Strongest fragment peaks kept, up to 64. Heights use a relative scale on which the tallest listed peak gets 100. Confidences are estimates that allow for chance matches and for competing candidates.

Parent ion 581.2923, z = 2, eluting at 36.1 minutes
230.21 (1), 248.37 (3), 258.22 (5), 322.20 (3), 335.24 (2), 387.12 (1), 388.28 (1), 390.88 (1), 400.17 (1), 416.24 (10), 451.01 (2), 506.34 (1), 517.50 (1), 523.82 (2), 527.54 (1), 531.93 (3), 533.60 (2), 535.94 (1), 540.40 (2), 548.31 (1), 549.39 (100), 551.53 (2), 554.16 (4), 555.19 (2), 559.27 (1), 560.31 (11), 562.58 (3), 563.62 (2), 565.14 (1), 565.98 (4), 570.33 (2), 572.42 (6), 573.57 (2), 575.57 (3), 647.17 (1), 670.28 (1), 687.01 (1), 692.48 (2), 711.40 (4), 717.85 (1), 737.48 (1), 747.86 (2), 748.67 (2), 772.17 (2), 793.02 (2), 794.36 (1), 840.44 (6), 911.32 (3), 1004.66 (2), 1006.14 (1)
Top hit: [TMT6plex]-ASPPEEM[Oxidation]R (fairly high)
Chemical formula: C45[13C]4H81N12[15N]O17S
Theoretical neutral mass: 1160.5699 Da
Explained intensity: 9%
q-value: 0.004
From protein: Dynamin-related protein (PAPYR_10702, A0ABQ8U805)
Position in protein: 488-495
Species: Paratrimastix pyriformis
Order taken from the database: A1-E5, M7-R8
Assignments:
322.20 y2
572.42 precursor-18^2+
711.40 b5
840.44 b6

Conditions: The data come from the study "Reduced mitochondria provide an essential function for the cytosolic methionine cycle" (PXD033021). The origin of the sample is Paratrimastix pyriformis. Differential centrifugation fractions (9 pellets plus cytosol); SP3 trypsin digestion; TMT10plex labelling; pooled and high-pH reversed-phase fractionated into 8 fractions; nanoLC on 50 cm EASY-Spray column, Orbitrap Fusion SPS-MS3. Experimental condition: material: cells; tmt channels: differential centrifugation subcellular fractions (LOPIT). The proteins underwent trypsin digestion. Data were collected with CID fragmentation on Orbitrap Fusion. Fragment masses are of low resolution, good to about 0.5 m/z.